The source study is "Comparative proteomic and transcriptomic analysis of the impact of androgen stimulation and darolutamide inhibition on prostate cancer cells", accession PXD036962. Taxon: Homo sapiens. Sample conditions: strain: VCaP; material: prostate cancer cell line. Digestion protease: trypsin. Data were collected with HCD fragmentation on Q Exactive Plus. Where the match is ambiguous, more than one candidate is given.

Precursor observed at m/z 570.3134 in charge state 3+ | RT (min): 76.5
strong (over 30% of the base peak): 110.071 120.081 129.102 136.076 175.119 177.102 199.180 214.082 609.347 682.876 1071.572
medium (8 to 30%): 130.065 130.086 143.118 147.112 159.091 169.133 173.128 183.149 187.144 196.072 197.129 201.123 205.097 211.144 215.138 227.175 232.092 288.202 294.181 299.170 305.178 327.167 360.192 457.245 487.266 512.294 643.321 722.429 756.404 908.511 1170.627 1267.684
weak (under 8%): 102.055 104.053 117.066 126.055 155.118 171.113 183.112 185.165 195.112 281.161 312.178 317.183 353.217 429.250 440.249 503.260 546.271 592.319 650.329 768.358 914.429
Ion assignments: 609.347 -> y5, 682.876 -> y11^2, 214.082 -> b3-H2O, 175.119 -> y1, 136.076 -> imm Y, 1071.572 -> y8, 110.071 -> imm H, 908.511 -> y7, 722.429 -> y6, 294.181 -> internal-PPV, 159.091 -> imm W, 173.128 -> internal-SL-CO, 169.133 -> internal-PV-CO, 197.129 -> internal-PV, 457.245 -> internal-PPVY, 305.178 -> y5^2, 643.321 -> internal-PPVYW, 512.294 -> y4, 201.123 -> internal-SL, 1267.684 -> y10, 756.404 -> internal-PPVYWL, 327.167 -> b4-H2O, 360.192 -> internal-PVY, 183.149 -> internal-LP-CO, 232.092 -> b3, 211.144 -> internal-LP, 1170.627 -> y9, 312.178 -> y2, 195.112 -> internal-PP, 546.271 -> internal-PVYW, 592.319 -> y5-NH3, 183.112 -> internal-SL-H2O, 117.066 -> a2
Best hit: GSSLPPVYWLPSIHR [99%]
PTMs: none; Monoisotopic mass: 1707.9097 Da; Intensity explained: 60%; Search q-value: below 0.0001; Source protein: DENN domain-containing protein 11 (DENND11, A4D1U4); Protein's organism: Homo sapiens; Measured neutral mass: 1707.918 Da